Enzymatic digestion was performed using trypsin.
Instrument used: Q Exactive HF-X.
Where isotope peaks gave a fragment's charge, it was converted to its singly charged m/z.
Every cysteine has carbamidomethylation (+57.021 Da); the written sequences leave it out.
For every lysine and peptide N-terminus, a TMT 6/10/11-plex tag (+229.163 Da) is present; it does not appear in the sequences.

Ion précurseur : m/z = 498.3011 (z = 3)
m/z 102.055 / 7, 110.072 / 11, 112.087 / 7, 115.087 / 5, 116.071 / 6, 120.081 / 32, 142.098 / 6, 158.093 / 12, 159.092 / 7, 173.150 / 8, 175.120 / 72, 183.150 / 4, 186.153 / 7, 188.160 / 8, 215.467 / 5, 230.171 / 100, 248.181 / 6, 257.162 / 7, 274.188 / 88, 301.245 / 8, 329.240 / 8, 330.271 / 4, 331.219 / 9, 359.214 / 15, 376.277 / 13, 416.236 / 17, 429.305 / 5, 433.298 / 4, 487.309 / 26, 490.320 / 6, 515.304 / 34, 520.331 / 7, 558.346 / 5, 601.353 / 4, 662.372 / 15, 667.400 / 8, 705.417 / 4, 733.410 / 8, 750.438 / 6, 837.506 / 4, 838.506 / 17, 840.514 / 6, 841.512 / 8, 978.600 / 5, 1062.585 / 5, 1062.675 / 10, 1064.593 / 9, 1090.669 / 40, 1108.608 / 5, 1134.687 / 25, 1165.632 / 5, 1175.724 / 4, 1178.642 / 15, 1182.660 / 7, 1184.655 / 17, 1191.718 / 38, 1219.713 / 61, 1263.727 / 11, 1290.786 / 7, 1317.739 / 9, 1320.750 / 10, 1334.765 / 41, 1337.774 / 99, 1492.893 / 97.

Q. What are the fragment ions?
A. y1 +R 175.120, y2 +V 274.188, y6 978.600, y8 +GV 1134.687, b1 +E 359.214, b2 +G 416.236, b3 +V 515.304, b4 +F 662.372, b5 +A 733.410, b6 +K 1090.669, b7 +E 1219.713, y1-NH3 158.093, y2-NH3 257.162, b7-H2O²⁺ 601.353, a1 331.219, a3 487.309, a5 705.417, a6 1062.675, a7 1191.718, precursor 1492.893, internal AK 429.305, internal AKE 558.346, imm(E) 102.055, imm(R-NH3) 112.087, imm(F) 120.081, tag ion 230.171

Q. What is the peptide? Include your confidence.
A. EGVFAKEVR - 99%

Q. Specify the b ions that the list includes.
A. b1, b2, b3, b4, b5, b6 and b7.

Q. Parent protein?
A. Fatty acid synthase (FASN, P49327), residues 668 to 676.